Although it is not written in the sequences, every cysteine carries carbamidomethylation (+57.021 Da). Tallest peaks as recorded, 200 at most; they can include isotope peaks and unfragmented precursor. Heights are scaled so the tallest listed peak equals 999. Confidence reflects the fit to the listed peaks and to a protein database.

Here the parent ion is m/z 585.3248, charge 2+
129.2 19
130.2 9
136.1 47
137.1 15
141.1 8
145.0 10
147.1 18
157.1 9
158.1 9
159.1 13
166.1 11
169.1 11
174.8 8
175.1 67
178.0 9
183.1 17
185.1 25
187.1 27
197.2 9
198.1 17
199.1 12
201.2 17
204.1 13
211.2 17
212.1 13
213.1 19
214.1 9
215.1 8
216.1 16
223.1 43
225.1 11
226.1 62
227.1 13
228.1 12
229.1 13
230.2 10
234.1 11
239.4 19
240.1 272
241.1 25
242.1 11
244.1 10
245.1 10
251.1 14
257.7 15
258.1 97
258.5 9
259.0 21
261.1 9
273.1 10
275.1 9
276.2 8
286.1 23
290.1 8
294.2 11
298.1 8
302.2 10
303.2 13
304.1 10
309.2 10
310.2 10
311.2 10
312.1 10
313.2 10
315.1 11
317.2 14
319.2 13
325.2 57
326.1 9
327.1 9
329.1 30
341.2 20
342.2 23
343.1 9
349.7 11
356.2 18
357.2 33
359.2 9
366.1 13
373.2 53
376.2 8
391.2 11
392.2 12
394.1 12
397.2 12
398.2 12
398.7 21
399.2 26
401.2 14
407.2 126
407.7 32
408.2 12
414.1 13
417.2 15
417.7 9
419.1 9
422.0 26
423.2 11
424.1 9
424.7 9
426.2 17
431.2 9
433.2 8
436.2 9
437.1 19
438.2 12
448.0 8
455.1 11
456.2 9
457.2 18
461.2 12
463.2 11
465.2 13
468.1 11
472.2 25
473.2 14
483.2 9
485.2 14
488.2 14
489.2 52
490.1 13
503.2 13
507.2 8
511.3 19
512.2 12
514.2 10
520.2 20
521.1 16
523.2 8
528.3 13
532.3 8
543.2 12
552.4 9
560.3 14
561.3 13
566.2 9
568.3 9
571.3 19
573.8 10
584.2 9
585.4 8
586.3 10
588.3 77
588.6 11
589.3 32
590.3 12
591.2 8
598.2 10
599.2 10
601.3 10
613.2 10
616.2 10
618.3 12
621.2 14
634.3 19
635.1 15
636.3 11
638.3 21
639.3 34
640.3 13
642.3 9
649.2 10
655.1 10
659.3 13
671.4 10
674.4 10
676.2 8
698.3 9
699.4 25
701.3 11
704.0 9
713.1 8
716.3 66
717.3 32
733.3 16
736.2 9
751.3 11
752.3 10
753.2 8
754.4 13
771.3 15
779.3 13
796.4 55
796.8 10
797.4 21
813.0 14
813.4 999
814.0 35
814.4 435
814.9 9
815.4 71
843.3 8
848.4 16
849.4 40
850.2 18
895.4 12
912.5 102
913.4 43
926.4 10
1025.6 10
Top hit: GSIVPQVWQR
Match confidence: 99%
Also possible: none in contention
Modified residues: none
Elemental formula: C53H84N16O14
Theoretical neutral mass: 1168.6353 Da
Cleavages seen: 6 of 9
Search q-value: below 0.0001
Protein: Bestrophin, RFP-TM, chloride channel (Tery_1301, Q116E5)
Position in protein: 17-26
Precursor neutral mass: 1168.635 Da
Peak annotations:
| m/z | ion |
|---|---|
| 813.4 | y6 |
| 240.1 | b3-18 |
| 407.2 | y6^2 |
| 912.5 | y7 |
| 258.1 | b3 |
| 588.3 | y4 |
| 175.1 | y1 |
| 716.3 | y5 |
| 796.4 | y6-17 |
| 489.2 | y3 |
| 913.4 | y7 13C |
| 849.4 | b8-18 |
| 357.2 | b4 |
| 717.3 | y5 13C |
| 329.1 | a4 |
| 699.4 | y5-17 |
| 472.2 | y3-17 |
| 286.1 | y2-17 |
| 850.2 | b8-18 13C |
| 490.1 | y3 13C |

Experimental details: Species: Trichodesmium erythraeum IMS101. Experimental condition: strain: IMS101. Digestion protease: trypsin. The spectra were recorded on Orbitrap Fusion. Expect fragment mass errors of up to 0.5 m/z.